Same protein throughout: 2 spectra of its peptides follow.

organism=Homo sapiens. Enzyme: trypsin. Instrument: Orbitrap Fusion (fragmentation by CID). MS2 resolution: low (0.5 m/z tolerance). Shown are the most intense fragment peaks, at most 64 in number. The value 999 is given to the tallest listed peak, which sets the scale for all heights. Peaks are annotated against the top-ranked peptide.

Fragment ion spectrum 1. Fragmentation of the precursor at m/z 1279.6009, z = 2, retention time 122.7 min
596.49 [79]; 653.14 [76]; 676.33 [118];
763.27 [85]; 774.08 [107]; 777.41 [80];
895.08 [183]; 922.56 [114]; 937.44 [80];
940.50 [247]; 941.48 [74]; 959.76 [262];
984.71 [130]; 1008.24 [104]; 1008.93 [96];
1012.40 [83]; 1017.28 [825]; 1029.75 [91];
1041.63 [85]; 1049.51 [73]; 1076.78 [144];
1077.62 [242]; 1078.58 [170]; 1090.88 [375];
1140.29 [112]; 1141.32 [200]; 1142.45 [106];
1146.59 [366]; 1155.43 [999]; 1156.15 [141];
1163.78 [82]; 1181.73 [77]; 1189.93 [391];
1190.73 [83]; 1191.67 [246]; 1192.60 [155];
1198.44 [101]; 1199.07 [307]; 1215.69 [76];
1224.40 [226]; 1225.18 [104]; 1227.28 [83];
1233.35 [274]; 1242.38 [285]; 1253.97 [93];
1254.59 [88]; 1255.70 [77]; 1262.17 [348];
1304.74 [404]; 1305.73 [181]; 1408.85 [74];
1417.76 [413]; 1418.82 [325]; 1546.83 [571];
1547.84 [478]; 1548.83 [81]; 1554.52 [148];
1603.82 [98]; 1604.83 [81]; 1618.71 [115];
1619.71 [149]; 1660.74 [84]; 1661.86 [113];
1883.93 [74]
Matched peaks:
mz,ion
1012.40,y10
1141.32,y11
1254.59,y12
1618.71,y15
676.33,b3
777.41,b4
940.50,b5
1077.62,b6
1191.67,b7
1304.74,b8
1417.76,b9
1546.83,b10
774.08,b10++
1603.82,b11
1660.74,b12
895.08,b13++
1017.28,b15++
1090.88,b16++
937.44,y9-H2O
922.56,b5-H2O
1049.51,a6
941.48,b5 iso1
1078.58,b6 iso1
1142.45,y11 iso1
1192.60,b7 iso1
1255.70,y12 iso1
1305.73,b8 iso1
1418.82,b9 iso1
1547.84,b10 iso1
1604.83,b11 iso1
Best hit: [+304.2071]-EIETYHNLLEGGQEDFESSG (prob. 99%)

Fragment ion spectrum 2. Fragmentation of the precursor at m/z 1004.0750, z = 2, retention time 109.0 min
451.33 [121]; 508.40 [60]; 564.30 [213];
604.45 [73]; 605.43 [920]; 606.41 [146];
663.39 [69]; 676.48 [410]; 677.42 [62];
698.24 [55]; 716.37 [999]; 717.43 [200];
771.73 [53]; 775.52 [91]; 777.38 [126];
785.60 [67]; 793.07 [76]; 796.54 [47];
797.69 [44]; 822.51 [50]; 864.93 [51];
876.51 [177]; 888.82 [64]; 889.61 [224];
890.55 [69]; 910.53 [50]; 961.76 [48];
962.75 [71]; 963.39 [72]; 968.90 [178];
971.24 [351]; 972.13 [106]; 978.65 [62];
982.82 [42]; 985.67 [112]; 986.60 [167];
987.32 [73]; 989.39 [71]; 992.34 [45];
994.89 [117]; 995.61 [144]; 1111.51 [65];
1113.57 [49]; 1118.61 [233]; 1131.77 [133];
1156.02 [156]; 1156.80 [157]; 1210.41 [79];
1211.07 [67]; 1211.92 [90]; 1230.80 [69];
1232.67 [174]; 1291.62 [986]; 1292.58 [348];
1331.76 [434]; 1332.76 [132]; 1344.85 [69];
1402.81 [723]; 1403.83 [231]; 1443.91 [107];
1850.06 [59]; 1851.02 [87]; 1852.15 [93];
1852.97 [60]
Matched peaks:
mz,ion
451.33,y1
508.40,y2
605.43,y3
676.48,y4
775.52,y5
889.61,y6
1131.77,y8
1230.80,y9
1344.85,y10
1443.91,y11
564.30,b3
663.39,b4
777.38,b5
876.51,b6
1118.61,b8
1232.67,b9
1331.76,b10
1402.81,b11
985.67,y7-NH3
1113.57,y8-H2O
994.89,precursor-H2O++
606.41,y3 iso1
677.42,y4 iso1
890.55,y6 iso1
1332.76,b10 iso1
1403.83,b11 iso1
Best hit: [+304.2071]-SGDVNVEINVAPGK[+304.2071] (prob. 99%)

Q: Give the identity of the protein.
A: Keratin, type I cytoskeletal 9 (KRT9, P35527).

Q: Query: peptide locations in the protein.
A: SGDVNVEINVAPGK (304-317), EIETYHNLLEGGQEDFESSG (450-469).

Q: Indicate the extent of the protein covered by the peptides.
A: 5%, that is 34 of 623 residues.